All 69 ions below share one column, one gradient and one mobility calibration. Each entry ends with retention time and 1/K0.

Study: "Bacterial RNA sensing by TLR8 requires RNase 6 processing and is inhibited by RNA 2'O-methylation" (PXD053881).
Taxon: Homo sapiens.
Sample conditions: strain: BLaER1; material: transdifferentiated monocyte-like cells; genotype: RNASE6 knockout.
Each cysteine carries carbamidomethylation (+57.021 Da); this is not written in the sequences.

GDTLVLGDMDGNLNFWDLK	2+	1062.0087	89.9	1.218
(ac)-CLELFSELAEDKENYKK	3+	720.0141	77.3	0.876
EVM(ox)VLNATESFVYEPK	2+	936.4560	71.6	1.154
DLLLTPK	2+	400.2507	39.1	0.790
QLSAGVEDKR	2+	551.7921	8.2	0.874
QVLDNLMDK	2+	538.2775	44.6	0.869
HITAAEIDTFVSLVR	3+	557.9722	80.2	0.879
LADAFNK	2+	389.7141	38.5	0.729
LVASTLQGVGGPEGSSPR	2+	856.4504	40.2	1.047
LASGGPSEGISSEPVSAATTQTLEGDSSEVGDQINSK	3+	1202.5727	68.8	1.095
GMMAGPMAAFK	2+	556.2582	56.3	0.862
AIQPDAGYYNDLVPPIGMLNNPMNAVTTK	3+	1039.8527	88.8	1.047
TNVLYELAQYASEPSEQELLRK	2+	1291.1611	85.7	1.443
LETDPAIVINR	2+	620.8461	47.8	0.926
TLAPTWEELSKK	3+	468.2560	44.5	0.789
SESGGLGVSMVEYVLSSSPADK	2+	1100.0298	88.2	1.232
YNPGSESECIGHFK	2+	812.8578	28.8	1.050
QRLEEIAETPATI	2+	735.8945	54.8	0.982
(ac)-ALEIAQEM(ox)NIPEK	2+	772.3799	46.3	1.015
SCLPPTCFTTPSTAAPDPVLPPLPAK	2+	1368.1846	80.5	1.390
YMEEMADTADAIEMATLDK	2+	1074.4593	83.2	1.229
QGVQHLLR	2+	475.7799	12.2	0.823
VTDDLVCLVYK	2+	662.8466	68.8	0.951
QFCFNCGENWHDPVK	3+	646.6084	54.9	0.832
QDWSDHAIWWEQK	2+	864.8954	64.3	1.057
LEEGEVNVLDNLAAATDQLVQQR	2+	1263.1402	90.5	1.313
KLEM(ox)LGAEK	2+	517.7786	24.1	0.850
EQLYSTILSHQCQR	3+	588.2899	43.3	0.853
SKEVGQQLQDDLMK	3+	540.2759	39.3	0.781
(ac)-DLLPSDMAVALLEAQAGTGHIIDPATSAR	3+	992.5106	94.2	1.159
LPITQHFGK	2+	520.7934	23.0	0.864
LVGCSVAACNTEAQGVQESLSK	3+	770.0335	48.2	1.010
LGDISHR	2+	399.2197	23.7	0.754
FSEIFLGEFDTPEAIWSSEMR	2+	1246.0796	91.8	1.309
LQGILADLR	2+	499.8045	62.4	0.828
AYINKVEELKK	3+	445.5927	17.9	0.723
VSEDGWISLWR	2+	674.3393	80.7	0.945
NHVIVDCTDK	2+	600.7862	7.8	0.899
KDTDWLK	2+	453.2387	15.9	0.793
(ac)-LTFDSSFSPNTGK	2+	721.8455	66.0	0.968
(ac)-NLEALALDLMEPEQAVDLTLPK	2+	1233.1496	95.3	1.314
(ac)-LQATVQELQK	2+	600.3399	45.4	0.899
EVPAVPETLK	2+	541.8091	39.0	0.869
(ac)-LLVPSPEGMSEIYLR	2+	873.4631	88.5	1.084
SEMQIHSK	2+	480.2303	4.9	0.803
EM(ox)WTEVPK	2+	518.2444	28.3	0.907
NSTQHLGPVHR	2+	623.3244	6.5	0.907
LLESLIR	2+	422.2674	45.6	0.806
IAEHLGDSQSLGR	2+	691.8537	19.8	0.972
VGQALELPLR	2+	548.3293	56.9	0.868
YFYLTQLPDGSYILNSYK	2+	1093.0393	86.2	1.219
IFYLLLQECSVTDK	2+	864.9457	80.4	1.093
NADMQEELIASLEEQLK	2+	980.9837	89.1	1.159
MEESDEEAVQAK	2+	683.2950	4.3	0.943
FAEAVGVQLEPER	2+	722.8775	52.1	0.953
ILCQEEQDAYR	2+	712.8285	22.6	0.978
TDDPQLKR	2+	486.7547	6.4	0.826
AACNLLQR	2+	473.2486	19.4	0.819
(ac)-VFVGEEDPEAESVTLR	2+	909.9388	76.9	1.096
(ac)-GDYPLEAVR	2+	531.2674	43.4	0.864
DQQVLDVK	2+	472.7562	22.1	0.823
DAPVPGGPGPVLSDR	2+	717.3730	45.3	0.976
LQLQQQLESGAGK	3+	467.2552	41.4	0.769
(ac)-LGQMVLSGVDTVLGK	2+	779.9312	90.2	1.098
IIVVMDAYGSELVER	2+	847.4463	74.0	1.078
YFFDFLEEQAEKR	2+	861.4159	79.5	1.121
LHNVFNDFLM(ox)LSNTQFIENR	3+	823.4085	86.7	0.956
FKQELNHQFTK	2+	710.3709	12.4	0.969
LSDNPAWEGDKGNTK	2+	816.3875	15.2	1.027